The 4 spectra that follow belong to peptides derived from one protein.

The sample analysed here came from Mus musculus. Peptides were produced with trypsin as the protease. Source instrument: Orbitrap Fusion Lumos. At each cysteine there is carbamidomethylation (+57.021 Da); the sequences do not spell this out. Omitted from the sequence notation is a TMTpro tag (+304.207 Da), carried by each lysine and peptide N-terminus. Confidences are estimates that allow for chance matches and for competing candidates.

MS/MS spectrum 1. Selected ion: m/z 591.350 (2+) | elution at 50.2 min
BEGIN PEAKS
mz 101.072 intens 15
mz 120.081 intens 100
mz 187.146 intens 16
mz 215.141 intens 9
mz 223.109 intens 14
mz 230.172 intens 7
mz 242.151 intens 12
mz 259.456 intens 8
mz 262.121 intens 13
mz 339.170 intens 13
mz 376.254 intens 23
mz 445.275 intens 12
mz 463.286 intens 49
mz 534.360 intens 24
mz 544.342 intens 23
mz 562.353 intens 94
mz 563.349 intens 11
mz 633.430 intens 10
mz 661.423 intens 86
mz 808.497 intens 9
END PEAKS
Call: ASVVFNQL
Estimated confidence: 95%
Alternatives: none
Peak annotations: 376.25 is b1, 463.29 is b2, 562.35 is b3, 661.42 is b4, 808.50 is b5, 242.15 is y2-H2O, 445.28 is b2-H2O, 544.34 is b3-H2O, 534.36 is a3, 633.43 is a4, 262.12 is FN internal, 101.07 is imm. Q, 120.08 is imm. F

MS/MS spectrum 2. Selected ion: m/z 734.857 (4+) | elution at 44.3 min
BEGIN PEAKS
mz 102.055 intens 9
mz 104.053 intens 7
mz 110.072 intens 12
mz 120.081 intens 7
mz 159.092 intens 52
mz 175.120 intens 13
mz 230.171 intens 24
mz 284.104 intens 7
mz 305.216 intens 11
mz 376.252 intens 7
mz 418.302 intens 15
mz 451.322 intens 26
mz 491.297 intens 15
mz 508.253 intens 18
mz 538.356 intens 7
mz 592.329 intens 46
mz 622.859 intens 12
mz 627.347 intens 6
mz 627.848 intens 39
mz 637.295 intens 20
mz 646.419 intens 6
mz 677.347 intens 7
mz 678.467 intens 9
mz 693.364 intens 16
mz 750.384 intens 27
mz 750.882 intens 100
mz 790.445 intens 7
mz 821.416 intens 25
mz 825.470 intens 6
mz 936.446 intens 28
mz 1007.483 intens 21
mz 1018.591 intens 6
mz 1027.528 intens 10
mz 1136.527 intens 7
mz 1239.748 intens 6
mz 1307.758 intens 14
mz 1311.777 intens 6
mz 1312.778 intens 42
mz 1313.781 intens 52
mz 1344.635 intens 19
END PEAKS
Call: KEDSDAMDWNEADALEFGER
Estimated confidence: 99%
Alternatives: none
Peak annotations: 175.12 is y1, 508.25 is y4, 637.30 is y5, 750.38 is y6, 821.42 is y7, 936.45 is y8, 1007.48 is y9, 1136.53 is y10, 491.30 is b3++, 592.33 is b5++, 627.85 is b6++, 693.36 is b7++, 750.88 is b8++, 102.06 is imm. E, 104.05 is imm. M, 120.08 is imm. F, 159.09 is imm. W, 305.22 is intact tag

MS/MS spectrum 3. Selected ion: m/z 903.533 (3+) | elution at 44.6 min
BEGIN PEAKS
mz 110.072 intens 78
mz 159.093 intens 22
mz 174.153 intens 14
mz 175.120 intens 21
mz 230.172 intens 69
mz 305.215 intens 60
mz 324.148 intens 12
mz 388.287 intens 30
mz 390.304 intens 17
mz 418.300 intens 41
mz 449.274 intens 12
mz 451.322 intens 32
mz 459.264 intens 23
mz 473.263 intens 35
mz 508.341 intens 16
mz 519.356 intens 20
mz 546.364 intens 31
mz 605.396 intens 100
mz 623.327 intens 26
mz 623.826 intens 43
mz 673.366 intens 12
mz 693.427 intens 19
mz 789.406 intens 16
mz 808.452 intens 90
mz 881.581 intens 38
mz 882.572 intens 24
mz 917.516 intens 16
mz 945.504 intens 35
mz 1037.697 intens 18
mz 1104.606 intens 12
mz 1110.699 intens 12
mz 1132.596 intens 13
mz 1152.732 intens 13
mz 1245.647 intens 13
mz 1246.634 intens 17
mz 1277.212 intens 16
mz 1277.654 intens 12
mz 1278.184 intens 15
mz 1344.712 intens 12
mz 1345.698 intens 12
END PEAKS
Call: LQFDHWNVVLDKPGK
Estimated confidence: 99%
Alternatives: none
Peak annotations: 451.32 is y1, 508.34 is y2, 605.40 is y3, 1037.70 is y4, 519.36 is y4++, 1152.73 is y5, 418.30 is b1, 546.36 is b2, 693.43 is b3, 808.45 is b4, 945.50 is b5, 473.26 is b5++, 1245.65 is b7, 623.33 is b7++, 1344.71 is b8, 390.30 is a1, 917.52 is a5, 324.15 is HW internal, 110.07 is imm. H, 159.09 is imm. W, 305.22 is intact tag

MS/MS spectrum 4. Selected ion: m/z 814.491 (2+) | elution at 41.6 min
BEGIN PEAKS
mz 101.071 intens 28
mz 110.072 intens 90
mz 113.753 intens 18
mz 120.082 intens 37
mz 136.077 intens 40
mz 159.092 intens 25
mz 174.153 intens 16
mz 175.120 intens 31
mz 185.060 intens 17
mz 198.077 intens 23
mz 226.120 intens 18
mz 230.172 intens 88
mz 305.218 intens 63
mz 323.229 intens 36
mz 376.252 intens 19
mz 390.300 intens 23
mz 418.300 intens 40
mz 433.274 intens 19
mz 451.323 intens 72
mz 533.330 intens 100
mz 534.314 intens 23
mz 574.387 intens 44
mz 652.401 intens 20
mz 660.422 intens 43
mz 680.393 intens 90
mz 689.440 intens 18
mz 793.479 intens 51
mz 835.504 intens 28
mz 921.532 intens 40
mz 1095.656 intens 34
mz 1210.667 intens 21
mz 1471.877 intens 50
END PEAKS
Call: LDFIQQQK
Estimated confidence: 99%
Alternatives: none
Peak annotations: 451.32 is y1, 835.50 is y4, 1095.66 is y6, 1210.67 is y7, 418.30 is b1, 533.33 is b2, 680.39 is b3, 793.48 is b4, 921.53 is b5, 390.30 is a1, 652.40 is a3, 101.07 is imm. Q, 120.08 is imm. F, 305.22 is intact tag

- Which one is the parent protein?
  Olfactory marker protein (Omp, Q64288).

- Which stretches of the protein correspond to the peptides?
  LDFIQQQK (55-62), LQFDHWNVVLDKPGK (63-77), KEDSDAMDWNEADALEFGER (109-128), ASVVFNQL (156-163).

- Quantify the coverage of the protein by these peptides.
  Out of 163 residues, 51; that is 31%.